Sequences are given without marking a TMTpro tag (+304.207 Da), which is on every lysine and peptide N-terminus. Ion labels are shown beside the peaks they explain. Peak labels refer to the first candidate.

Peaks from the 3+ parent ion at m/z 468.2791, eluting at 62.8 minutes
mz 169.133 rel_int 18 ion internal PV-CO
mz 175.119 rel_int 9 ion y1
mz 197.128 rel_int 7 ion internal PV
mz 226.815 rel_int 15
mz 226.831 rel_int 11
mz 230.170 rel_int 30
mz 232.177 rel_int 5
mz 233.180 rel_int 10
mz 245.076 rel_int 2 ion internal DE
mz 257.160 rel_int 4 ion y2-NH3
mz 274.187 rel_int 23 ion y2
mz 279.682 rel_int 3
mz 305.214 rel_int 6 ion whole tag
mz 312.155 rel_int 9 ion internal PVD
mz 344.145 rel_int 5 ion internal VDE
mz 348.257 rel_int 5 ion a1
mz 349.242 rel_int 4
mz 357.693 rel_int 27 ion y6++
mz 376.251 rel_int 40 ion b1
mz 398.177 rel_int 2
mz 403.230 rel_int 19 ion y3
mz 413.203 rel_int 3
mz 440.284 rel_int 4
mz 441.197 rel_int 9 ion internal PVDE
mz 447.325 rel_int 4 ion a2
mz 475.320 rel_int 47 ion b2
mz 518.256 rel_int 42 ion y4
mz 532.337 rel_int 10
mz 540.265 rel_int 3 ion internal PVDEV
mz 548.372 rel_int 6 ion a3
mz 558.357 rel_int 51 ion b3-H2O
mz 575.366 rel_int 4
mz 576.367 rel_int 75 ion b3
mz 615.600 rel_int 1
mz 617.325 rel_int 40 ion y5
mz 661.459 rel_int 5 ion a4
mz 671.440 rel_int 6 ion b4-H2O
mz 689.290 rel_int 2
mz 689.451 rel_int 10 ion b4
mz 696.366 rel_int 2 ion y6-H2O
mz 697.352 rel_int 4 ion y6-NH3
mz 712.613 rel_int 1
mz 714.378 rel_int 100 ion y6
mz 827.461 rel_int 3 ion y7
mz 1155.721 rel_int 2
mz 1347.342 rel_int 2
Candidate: AVTIPVDEVR (0.99)
Chemical formula: C56[13C]7H108N14[15N]2O19 | Theoretical neutral mass: 1401.8152 Da | Precursor error: +0.2 ppm | Explained intensity: 84% | Cleavages seen: 9 of 9 | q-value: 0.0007 | Protein: Putative flp pilus assembly protein CpaB (CpaB, Q6MRH1) | Residues: 122-131 | Protein's organism: Bdellovibrio bacteriovorus | Precursor neutral mass: 1401.815 Da | Residues whose order the peaks leave open: none

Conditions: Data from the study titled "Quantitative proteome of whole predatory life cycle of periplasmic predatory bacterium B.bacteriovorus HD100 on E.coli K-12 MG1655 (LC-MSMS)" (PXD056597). Sampled organism(s): Bdellovibrio bacteriovorus HD100. Cleavage enzyme: trypsin. Measurements were performed with Orbitrap Fusion Lumos as the instrument.